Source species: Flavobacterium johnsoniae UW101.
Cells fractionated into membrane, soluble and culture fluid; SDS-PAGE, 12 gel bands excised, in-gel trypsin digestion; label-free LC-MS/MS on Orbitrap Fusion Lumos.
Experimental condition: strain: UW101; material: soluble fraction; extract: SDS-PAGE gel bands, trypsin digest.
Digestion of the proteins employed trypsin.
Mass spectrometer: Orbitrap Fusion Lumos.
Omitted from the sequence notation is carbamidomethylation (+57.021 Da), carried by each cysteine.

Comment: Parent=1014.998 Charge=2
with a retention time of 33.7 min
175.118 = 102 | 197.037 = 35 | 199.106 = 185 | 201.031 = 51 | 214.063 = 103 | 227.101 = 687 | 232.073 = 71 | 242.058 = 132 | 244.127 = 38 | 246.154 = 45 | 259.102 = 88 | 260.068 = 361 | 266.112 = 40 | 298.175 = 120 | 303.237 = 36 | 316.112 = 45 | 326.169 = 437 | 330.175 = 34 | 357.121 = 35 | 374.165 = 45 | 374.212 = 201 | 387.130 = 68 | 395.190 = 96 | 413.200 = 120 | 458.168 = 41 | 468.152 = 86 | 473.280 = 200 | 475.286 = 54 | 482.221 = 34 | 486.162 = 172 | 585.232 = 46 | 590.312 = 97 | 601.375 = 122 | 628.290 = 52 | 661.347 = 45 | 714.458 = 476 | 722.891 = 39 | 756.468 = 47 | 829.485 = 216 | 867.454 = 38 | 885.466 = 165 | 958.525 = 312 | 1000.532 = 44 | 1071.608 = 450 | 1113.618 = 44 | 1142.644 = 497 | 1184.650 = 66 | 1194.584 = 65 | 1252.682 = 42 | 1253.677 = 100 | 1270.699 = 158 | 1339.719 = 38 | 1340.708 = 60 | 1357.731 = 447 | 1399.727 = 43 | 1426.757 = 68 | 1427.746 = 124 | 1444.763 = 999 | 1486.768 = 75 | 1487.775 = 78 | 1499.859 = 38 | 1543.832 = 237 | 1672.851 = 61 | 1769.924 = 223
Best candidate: [+42.0106]-GCPEVSSQALEDLKVQAR
ID confidence: probable, 85%
Also possible: other, outside chance, 15%
Calculated mass: 2027.9946 Da; Bond coverage: 16 of 17; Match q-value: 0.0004; Protein match: OmpA/MotB domain protein (Fjoh_0697, A5FM39); Organism: Flavobacterium johnsoniae
Peaks accounted for: 175.118 is y1, 199.106 is internal PE-CO, 227.101 is internal PE, 232.073 is a2, 242.058 is b2-H2O, 246.154 is y2, 260.068 is b2, 326.169 is internal PEV, 357.121 is b3, 374.165 is internal SSQA, 374.212 is y3, 387.130 is internal CPE, 413.200 is internal PEVS, 458.168 is a4, 468.152 is b4-H2O, 473.280 is y4, 486.162 is b4, 585.232 is b5, 601.375 is y5, 628.290 is internal PEVSSQ, 714.458 is y6, 722.891 is y13²⁺, 829.485 is y7, 885.466 is y16²⁺, 958.525 is y8, 1071.608 is y9, 1142.644 is y10, 1252.682 is y11-H2O, 1253.677 is y11-NH3, 1270.699 is y11, 1339.719 is y12-H2O, 1340.708 is y12-NH3, 1357.731 is y12, 1426.757 is y13-H2O, 1427.746 is y13-NH3, 1444.763 is y13, 1543.832 is y14, 1769.924 is y16